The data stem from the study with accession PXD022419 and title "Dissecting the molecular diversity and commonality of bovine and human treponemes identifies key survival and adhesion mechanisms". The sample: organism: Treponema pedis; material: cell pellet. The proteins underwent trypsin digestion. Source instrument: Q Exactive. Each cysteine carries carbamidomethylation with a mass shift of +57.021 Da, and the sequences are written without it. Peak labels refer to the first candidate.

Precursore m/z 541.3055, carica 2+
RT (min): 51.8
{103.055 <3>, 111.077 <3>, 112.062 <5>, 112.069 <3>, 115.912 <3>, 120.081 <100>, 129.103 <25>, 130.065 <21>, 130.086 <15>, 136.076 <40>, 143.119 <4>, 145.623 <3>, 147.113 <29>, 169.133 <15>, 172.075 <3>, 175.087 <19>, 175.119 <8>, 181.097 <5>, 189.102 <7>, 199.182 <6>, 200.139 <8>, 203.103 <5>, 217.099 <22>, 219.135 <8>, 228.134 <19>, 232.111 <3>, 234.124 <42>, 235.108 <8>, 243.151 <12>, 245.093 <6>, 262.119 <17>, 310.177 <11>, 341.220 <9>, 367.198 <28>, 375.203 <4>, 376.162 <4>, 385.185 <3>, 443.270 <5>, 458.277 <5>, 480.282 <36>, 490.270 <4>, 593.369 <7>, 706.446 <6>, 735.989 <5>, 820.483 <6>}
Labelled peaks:
120.081	immonium F
234.124	a(2)
136.076	immonium Y
480.282	y(4)
147.113	y(1)
367.198	y(3)
129.103	y(1)-H2O
228.134	NL internal
262.119	b(2)
130.086	y(1)-NH3
310.177	y(2)
341.220	NLI internal
200.139	NL-CO internal
593.369	y(5)
245.093	b(2)-NH3
706.446	y(6)
375.203	FNL internal
376.162	b(3)
Likeliest peptide: NFNLIIGYK 99%
Molecular formula: C52H80N12O13; Calculated monoisotopic mass: 1080.5968 Da; Error: -0.3 ppm; Bond coverage: 7 of 8; Neutral mass: 1080.596 Da